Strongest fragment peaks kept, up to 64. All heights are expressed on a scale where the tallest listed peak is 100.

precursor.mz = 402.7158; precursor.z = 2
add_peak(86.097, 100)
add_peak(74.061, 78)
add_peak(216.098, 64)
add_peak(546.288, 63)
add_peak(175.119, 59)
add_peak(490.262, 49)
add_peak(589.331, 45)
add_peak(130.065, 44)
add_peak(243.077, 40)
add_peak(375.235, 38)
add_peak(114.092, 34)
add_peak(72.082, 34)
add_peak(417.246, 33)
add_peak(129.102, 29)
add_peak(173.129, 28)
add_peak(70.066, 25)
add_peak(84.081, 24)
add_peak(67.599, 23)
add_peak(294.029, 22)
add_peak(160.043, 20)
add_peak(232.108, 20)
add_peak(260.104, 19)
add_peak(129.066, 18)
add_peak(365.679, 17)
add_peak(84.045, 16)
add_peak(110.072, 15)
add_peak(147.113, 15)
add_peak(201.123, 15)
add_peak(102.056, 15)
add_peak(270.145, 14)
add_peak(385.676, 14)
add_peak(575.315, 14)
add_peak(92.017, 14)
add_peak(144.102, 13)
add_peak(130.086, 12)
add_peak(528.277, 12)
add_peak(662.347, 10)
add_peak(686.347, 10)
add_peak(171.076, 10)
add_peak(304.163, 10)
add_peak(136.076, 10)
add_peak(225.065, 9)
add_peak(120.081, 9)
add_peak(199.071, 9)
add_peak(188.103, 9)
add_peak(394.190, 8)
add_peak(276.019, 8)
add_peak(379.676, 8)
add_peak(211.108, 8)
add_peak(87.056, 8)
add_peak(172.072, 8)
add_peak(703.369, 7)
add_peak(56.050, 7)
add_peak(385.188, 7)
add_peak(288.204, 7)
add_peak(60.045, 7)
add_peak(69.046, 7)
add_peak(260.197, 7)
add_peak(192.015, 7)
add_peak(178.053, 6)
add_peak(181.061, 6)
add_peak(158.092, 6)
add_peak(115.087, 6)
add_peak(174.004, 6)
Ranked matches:
#1 TNVDSLR: 99%
Modified residues: none
Molecular formula: C32H57N11O13
Intensity explained: 40%
Bonds covered: 6 of 6
Source protein: Septin (WBGene00275402, A0A2A6BGK4)
Measured neutral mass: 803.417 Da
Order taken from the database: none
Fragment ions:
| m/z | ion |
|---|---|
| 86.097 | L/I immonium |
| 74.061 | a1 |
| 216.098 | b2 |
| 175.119 | y1 |
| 490.262 | y4 |
| 589.331 | y5 |
| 375.235 | y3 |
| 72.082 | V immonium |
| 686.347 | y6-NH3 |
| 199.071 | b2-NH3 |
| 188.103 | a2 |
| 87.056 | N immonium |
| 703.369 | y6 |
| 288.204 | y2 |
| 60.045 | S immonium |
| 158.092 | y1-NH3 |

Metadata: Species in the dataset: Caenorhabditis briggsae and Pristionchus pacificus. Experimental condition: material: whole animals (gravid adults); genotype: wild type; treatment: IgG control (rabbit IgG); time: adult; extract: immunoprecipitation. Cleaved with trypsin. Fragmentation by HCD; spectra measured on Q Exactive Plus.